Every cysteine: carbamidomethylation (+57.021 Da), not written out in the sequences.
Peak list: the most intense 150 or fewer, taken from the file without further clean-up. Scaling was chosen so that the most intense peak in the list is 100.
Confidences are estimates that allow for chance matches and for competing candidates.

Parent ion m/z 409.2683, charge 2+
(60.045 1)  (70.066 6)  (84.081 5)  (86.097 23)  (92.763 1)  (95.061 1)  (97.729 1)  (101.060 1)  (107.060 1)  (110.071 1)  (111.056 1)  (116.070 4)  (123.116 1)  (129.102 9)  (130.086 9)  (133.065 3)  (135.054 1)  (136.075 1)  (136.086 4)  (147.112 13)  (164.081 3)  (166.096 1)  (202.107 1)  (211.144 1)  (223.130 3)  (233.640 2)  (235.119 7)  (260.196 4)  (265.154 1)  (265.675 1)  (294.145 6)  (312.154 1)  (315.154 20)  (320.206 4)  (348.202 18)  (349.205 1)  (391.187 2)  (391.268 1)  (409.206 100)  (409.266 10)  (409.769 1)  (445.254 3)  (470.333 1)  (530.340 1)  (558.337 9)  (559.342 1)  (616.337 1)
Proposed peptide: (+26)-HAIPIIK
ID confidence: high
Mods: an acetaldehyde adduct on the N-terminus
Matched intensity: 47%
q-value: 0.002
Observed mass: 816.522 Da
Residues the ladder does not order: none
Peaks accounted for: [(70.066, "immonium P"), (84.081, "immonium K-17"), (86.097, "immonium L/I"), (110.071, "immonium H"), (129.102, "y1-18"), (130.086, "y1-17"), (136.086, "a1"), (147.112, "y1"), (164.081, "b1"), (211.144, "int. IP"), (223.130, "b4^2"), (235.119, "b2"), (260.196, "y2"), (320.206, "a3"), (348.202, "b3"), (349.205, "b3 M+1"), (409.266, "prec^2"), (409.769, "prec^2 M+1"), (445.254, "b4"), (470.333, "y4"), (530.340, "a5"), (558.337, "b5"), (559.342, "b5 M+1")]

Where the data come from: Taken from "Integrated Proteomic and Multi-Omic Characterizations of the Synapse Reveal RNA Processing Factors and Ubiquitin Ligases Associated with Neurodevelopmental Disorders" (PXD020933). Organisms in this study: Homo sapiens and Mus musculus. Experimental condition: material: cortex; genotype: wild type; treatment: immunoprecipitation with anti-DDX3X; time: adult; extract: immunoprecipitate. The protein sample was treated with trypsin for digestion. Instrument: Q Exactive, HCD.